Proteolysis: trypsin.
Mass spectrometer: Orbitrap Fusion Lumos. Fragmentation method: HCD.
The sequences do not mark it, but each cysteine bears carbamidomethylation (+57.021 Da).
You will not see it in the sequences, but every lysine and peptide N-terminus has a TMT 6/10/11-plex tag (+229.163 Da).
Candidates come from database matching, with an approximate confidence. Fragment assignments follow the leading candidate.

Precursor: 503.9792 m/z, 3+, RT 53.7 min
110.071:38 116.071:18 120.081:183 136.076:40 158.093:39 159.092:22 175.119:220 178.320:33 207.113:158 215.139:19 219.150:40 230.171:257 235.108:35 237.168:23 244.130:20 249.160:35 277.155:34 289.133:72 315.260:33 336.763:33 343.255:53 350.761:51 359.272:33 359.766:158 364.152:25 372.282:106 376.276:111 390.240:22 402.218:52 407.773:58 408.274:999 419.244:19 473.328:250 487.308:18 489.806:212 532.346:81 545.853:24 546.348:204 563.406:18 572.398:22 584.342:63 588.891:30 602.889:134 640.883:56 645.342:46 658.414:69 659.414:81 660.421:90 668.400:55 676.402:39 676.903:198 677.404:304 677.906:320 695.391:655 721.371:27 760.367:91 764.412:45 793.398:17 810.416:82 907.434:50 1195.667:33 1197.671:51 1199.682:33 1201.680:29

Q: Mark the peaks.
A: y1 +R = 175.119, y3 +LM = 419.244, y5 +YI = 695.391, y6 +N[+0.9840] = 810.416, y7 2+ +K = 584.342, b1 +I = 343.255, b2 2+ +K = 350.761, b3 2+ +N[+0.9840] = 408.274, b4 2+ +Y = 489.806, b5 2+ +I = 546.348, b6 2+ +L = 602.889, y1-NH3 = 158.093, y2-NH3 = 289.133, y3-NH3 = 402.218, y6-NH3 = 793.398, a1 = 315.260, internal YI-CO = 249.160, internal YI = 277.155, internal YIL = 390.240, imm(Y) = 136.076, tag ion = 230.171

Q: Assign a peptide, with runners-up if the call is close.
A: IKN[+0.9840]YILMR, very high

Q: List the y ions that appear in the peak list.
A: y1, y3, y5, y6 and y7.

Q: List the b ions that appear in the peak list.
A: b1, b2, b3, b4, b5 and b6.